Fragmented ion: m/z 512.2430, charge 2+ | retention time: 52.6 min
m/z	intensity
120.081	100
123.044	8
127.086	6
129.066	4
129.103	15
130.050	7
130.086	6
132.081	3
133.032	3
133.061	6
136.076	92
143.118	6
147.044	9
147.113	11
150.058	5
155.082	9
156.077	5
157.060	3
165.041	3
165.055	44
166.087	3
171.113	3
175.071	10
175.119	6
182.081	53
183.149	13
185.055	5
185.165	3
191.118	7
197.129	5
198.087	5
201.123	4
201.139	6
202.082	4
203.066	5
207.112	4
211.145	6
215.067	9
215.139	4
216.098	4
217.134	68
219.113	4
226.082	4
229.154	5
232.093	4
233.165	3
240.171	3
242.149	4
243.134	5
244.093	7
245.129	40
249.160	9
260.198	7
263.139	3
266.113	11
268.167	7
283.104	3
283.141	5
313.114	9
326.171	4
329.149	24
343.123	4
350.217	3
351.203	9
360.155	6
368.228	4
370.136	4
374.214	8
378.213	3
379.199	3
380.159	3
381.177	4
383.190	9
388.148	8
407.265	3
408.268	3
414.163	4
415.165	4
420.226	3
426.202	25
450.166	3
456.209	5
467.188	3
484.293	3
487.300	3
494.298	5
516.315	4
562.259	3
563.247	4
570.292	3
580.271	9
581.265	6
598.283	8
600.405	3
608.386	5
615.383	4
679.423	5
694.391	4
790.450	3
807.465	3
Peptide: DSQGPLPFY 98%
Mods: none
Molecular formula: C48H66N10O15
Monoisotopic mass: 1022.4709 Da
Error: +0.5 ppm
Share of listed intensity explained: 40%
Cleavages seen: 5 of 8
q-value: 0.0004
Taxon: Mus musculus
Neutral mass: 1022.471 Da
Specificity: one end was not made by the enzyme
Peak labels:
120.081,immonium F
136.076,immonium Y
175.071,a2+
182.081,y1+
185.055,b2-H2O+
203.066,b2+
268.167,int GPL
283.141,int QGP
313.114,b3-H2O+
329.149,y2+
370.136,b4-H2O+
388.148,b4+
426.202,y3+
467.188,b5-H2O+
570.292,a6+
580.271,b6-H2O+
598.283,b6+

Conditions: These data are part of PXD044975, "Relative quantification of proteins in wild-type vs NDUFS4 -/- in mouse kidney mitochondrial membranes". Species sampled: Mus musculus. Experimental condition: material: kidney mitochondrial membranes; genotype: Ndufs4 knockout (-/-); health: Leigh syndrome model; time: age 4-5 weeks. Proteolysis: trypsin. Instrument = Q Exactive HF; fragmentation = HCD.